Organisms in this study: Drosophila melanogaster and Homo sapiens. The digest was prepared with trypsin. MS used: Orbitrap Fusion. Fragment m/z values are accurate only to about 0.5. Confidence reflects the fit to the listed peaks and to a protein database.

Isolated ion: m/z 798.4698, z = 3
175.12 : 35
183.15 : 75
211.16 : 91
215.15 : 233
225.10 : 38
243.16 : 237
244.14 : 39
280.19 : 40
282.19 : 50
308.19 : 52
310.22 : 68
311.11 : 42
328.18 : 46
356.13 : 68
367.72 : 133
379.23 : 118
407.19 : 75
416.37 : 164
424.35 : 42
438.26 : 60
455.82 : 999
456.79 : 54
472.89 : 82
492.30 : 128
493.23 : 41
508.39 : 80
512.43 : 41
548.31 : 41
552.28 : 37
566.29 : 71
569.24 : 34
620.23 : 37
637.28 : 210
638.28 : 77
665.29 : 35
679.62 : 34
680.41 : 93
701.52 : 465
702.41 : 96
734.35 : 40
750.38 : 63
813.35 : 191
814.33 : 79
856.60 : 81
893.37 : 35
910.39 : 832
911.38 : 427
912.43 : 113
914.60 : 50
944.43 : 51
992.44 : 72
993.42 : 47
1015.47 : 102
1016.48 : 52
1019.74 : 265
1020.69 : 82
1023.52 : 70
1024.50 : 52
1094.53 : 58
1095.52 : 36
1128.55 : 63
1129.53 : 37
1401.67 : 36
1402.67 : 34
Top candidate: EILPLVQQAPPLALPPANDKIR
Est. probability: 0.99
PTMs: none
Molecular formula: C110H185N29O30
Error: +1.4 ppm
Intensity explained: 69%
Bonds covered: 11 of 21
Protein's organism: Drosophila melanogaster
Residues whose order the peaks leave open: E1-I2, P4-L5, Q7-A9, P10-L12, P16-D19, K20-I21
Labelled peaks:
- y_8++, 455.82
- y_8, 910.39
- y_13++, 701.52
- y_8 isotope, 911.38
- y_19++, 1019.74
- b_2, 243.16
- a_2, 215.15
- a_6, 637.28
- y_7, 813.35
- y_3, 416.37
- y_19+++, 680.41
- y_7 isotope, 814.33
- y_7++, 407.19
- b_9, 992.44
- b_5, 566.29
- y_9, 1023.52
- b_3, 356.13
- y_10, 1094.53
- y_9 isotope, 1024.50
- y_17++, 914.60
- b_9 isotope, 993.42
- a_3, 328.18
- y_9++, 512.43
- b_2-H2O, 225.10
- y_10 isotope, 1095.52
- y_13, 1401.67
- b_6, 665.29
- y_1, 175.12
- y_13 isotope, 1402.67